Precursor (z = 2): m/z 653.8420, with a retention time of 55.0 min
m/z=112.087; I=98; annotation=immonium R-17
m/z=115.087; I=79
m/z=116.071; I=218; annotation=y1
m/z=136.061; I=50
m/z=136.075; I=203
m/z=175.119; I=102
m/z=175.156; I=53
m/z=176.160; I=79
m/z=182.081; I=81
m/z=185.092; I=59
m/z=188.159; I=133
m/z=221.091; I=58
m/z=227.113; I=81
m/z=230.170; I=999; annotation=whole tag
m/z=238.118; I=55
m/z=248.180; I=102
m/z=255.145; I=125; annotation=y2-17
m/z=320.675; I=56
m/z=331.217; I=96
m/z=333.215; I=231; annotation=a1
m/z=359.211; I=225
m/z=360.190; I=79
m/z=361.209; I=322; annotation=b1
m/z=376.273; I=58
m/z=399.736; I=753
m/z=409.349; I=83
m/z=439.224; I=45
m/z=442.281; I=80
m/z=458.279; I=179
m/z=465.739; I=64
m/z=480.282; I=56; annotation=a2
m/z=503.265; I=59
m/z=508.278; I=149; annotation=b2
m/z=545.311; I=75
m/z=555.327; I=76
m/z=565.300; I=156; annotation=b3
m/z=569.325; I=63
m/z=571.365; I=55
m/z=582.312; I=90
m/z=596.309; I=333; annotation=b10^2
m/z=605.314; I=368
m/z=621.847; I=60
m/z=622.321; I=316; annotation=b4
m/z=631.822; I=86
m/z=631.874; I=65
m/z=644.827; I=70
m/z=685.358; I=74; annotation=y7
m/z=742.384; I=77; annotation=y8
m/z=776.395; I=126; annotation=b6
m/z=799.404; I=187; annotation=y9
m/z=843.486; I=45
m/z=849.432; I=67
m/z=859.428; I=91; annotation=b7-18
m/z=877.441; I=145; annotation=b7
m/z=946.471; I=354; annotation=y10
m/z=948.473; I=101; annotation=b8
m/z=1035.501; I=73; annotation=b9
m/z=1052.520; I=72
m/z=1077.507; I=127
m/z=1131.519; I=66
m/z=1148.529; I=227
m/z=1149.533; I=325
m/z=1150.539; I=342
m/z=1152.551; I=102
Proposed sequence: [TMT6plex]-MFGGPGTASRP, 99%
Modifications: a TMT 6/10/11-plex tag on the N-terminus
Error: -0.6 ppm
Bond coverage: 9 of 10
Protein match: Vimentin (VIM, P08670)
Residues: 14-24
Observed mass: 1305.669 Da

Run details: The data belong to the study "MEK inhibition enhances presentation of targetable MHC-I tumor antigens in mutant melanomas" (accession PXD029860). Sample organism: Homo sapiens. Sample conditions: strain: SK-MEL-2; material: melanoma cells. Protease: trypsin. Fragmentation by HCD; spectra measured on Orbitrap Exploris 480.